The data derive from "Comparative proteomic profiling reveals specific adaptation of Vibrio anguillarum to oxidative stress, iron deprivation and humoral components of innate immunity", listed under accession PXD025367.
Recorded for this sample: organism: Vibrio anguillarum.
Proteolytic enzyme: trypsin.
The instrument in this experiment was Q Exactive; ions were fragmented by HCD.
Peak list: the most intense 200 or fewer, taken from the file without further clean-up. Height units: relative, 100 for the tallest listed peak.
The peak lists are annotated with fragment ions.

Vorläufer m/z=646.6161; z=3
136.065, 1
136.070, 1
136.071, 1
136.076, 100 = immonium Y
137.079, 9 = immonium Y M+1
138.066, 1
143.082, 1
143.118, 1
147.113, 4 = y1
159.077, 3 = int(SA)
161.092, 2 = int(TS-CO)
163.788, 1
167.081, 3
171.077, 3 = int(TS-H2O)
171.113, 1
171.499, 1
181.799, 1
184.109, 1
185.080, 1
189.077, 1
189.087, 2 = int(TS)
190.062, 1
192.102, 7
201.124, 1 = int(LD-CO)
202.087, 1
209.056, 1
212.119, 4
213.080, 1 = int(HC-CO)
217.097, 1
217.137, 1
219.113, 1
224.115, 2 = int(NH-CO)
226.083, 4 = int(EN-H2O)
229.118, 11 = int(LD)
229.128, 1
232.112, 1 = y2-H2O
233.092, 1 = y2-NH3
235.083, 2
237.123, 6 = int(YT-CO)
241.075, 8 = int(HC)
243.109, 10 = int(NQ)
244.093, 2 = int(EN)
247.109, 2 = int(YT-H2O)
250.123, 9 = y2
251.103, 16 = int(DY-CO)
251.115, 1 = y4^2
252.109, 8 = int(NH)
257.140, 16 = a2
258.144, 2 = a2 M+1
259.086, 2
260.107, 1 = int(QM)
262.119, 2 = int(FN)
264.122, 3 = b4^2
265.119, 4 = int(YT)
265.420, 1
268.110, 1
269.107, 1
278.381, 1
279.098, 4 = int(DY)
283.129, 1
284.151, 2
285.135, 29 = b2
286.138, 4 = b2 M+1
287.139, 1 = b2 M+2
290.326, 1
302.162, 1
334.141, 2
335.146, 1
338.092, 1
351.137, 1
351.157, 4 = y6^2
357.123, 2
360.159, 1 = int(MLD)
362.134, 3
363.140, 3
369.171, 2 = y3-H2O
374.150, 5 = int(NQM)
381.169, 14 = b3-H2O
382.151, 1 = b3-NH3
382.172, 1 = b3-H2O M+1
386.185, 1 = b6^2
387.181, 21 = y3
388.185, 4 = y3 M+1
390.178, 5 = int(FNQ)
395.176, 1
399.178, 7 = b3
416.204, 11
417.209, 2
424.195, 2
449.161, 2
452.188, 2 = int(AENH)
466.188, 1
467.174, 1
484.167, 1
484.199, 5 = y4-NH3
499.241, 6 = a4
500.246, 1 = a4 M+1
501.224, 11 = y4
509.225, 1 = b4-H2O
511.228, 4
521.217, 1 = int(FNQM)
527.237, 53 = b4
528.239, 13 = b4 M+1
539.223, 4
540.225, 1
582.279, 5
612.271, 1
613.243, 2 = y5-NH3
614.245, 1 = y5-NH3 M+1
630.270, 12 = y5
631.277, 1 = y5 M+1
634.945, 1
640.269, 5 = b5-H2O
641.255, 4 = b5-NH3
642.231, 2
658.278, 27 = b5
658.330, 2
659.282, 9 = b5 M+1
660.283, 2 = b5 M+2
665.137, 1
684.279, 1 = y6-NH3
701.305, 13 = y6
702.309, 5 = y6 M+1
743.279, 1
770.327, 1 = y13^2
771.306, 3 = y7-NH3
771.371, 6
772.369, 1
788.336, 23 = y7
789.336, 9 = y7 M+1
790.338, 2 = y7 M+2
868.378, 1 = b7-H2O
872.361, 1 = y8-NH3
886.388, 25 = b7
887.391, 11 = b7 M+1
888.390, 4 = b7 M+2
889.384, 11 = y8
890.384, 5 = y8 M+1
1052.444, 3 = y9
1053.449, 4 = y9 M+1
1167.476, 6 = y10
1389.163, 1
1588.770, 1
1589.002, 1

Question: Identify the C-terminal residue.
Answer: Lysine (K).

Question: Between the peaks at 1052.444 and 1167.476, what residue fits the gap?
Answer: A residue mass of 115.027, that of aspartate (D), matches the observed gap of 115.032.

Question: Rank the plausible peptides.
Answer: HFNQMLDYTSAENHCK (almost certain, 99%)